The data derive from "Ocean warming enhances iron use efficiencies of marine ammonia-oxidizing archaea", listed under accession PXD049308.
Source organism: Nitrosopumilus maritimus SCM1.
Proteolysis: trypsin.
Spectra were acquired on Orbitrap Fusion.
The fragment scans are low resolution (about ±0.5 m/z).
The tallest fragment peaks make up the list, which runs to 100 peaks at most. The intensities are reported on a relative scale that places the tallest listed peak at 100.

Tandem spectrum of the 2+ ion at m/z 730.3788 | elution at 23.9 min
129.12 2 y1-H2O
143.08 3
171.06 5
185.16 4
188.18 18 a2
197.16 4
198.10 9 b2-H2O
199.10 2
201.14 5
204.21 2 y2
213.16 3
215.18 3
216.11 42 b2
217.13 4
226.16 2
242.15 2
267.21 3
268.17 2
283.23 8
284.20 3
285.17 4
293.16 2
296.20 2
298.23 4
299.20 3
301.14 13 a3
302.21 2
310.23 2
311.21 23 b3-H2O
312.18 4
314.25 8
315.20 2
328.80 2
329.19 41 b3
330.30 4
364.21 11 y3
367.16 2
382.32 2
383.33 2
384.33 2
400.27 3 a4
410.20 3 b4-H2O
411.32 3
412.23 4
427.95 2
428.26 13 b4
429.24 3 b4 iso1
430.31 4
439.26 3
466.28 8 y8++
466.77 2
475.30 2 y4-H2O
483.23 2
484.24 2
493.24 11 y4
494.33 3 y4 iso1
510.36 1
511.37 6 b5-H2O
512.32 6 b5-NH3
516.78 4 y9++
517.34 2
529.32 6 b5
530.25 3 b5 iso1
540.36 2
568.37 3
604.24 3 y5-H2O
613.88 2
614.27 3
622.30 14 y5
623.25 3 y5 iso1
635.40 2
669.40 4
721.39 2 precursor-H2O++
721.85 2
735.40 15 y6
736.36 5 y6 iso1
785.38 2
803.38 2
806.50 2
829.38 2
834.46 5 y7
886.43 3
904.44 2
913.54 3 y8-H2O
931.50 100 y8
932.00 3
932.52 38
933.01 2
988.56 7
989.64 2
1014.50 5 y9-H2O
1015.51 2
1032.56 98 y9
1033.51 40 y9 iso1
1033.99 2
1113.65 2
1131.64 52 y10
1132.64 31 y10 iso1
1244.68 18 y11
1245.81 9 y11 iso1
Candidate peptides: {"NTLVTPVLEEC[+57.0215]GK": "very strong"}
Molecular formula: C62H106N16O22S
Calculated mass: 1458.7388 Da
Protein: 4-hydroxybutyrate--CoA ligase [ADP-forming] (Nmar_0206, A9A1Y1)
Location: 75-87